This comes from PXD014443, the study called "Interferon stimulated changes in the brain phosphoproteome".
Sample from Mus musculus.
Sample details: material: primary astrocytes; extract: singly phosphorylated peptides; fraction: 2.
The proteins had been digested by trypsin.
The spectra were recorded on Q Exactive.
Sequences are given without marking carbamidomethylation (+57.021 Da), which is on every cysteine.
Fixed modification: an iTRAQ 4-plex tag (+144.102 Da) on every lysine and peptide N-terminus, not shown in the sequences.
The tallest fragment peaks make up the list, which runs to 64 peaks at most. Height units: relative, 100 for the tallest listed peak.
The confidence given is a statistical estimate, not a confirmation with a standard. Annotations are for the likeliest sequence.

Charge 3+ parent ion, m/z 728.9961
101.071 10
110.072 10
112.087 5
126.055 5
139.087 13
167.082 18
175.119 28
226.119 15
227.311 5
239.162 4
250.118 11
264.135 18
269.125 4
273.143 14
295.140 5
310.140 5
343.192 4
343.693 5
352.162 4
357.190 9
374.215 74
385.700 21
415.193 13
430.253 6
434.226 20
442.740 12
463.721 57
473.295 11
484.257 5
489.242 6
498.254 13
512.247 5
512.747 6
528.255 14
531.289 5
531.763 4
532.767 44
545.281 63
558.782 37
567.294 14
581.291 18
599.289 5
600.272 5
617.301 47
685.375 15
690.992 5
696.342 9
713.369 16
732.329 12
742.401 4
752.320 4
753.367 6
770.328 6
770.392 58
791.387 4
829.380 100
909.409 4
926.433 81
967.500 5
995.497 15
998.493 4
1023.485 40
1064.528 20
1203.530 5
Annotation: 175.119 y1+, 374.215 y3+, 489.242 y4+, 617.301 y5+, 732.329 y6+, 829.380 y7+, 415.193 y7++, 926.433 y8+, 463.721 y8++, 1023.485 y9+, 512.247 y9++, 430.253 b2+, 545.281 b3+, 273.143 b3++, 713.369 b5+, 357.190 b5++, 770.392 b6+, 385.700 b6++, 434.226 b7++, 995.497 b8+, 498.254 b8++, 599.289 y5-H2O+, 600.272 y5-NH3+, 909.409 y8-NH3+, 528.255 b3-NH3+, 264.135 b3-H2O++, 753.367 b6-NH3+, 1064.528 b9-H3PO4+, 532.767 b9-H3PO4++, 581.291 b10-H3PO4++, 685.375 a5+, 742.401 a6+, 696.342 parent-H3PO4+++, 226.119 internal-PQ, 310.140 internal-PPD, 101.071 imm. Q, 112.087 imm. R-NH3, 512.747 y9++ isotope
Proposed sequence: ERDPAGPQS[Phospho]PPPDQDAQR
How sure: confident
Lower-ranked matches: -
Modified residues: phosphorylation on S9 | Monoisotopic mass: 2183.9719 Da | Error: -2.5 ppm | Taxon: Mus musculus | Precursor neutral mass: 2183.966 Da